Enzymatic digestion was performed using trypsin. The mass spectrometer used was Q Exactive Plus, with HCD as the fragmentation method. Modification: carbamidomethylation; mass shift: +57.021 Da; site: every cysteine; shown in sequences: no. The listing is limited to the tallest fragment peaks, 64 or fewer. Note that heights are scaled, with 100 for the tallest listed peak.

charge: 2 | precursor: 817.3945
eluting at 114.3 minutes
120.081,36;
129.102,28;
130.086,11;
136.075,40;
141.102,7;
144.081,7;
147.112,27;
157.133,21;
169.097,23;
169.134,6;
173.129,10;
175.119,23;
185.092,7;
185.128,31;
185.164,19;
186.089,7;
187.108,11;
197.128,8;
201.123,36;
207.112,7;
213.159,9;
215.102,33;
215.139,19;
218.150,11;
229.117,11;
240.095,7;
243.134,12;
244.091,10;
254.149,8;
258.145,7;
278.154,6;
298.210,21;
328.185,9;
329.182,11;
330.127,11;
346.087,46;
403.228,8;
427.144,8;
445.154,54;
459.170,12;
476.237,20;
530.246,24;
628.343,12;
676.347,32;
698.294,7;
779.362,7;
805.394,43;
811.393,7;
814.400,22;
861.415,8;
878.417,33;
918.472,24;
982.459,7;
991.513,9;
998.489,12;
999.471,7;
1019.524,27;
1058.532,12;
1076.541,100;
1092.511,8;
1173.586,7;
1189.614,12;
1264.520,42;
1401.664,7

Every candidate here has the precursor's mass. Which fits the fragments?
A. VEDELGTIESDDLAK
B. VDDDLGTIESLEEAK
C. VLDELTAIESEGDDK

Candidate B. Count the b and y ions that match: 4 for A, 12 for B and 3 for C.

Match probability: 99%
Peaks accounted for: 147.112 = y1 | 218.150 = y2 | 476.237 = y4 | 676.347 = y6 | 805.394 = y7 | 918.472 = y8 | 1019.524 = y9 | 1076.541 = y10 | 1189.614 = y11 | 215.102 = b2 | 330.127 = b3 | 445.154 = b4 | 129.102 = y1-H2O | 130.086 = y1-NH3 | 201.123 = y2-NH3 | 329.182 = y3-H2O | 1058.532 = y10-H2O | 1401.664 = y13-H2O | 427.144 = b4-H2O | 698.294 = b7-H2O | 187.108 = a2 | 197.128 = int(TI-H2O) | 215.139 = int(TI) | 229.117 = int(DL) | 243.134 = int(IE) | 346.087 = int(DDD) | 459.170 = int(DDDL)